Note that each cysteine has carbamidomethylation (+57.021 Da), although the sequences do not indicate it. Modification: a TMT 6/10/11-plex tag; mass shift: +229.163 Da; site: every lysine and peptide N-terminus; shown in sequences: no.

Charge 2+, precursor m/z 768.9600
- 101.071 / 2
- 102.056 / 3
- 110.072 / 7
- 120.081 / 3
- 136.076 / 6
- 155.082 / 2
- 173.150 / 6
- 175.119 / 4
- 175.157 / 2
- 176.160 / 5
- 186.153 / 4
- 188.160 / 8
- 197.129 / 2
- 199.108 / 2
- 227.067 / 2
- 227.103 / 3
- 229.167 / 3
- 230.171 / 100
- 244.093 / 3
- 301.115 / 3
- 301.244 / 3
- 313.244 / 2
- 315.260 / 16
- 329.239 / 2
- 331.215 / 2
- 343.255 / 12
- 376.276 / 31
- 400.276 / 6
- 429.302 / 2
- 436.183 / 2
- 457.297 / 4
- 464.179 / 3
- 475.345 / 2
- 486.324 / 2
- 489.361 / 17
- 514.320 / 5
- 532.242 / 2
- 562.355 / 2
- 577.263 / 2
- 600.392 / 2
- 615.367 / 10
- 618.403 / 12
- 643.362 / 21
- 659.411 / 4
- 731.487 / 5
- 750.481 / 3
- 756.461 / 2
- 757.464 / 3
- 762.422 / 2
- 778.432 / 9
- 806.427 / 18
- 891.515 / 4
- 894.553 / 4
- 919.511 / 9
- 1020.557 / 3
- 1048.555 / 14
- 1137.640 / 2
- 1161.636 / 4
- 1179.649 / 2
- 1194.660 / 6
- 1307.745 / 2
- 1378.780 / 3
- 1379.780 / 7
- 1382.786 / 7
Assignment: IGGGEYIELK
P(correct): 99%
PTMs: only the fixed ones
Chemical formula: C65[13C]8H119N13[15N]2O20
Monoisotopic mass: 1535.8965 Da
Cleavages seen: 9 of 9
Organism: Mus musculus
Stretches of unproven order: none
Assigned peaks:
mz,ion
230.17,tag ion
376.28,y1
643.36,b5
806.43,b6
489.36,y2
315.26,a1
1048.56,b8
618.40,y3
343.26,b1
615.37,a5
778.43,a6
919.51,b7
1194.66,y9
136.08,imm Y
400.28,b2
514.32,b4
731.49,y4
894.55,y5
1161.64,b9
891.52,a7
457.30,b3
301.12,int(GGGE)
1020.56,a8
102.06,imm E
244.09,int(GGE)
486.32,a4
1137.64,y8
600.39,y3-H2O
429.30,a3

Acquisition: The sample analysed here came from Mus musculus. Sample conditions: material: skeletal muscle. Cleavage enzyme: trypsin. Instrument: Q Exactive HF.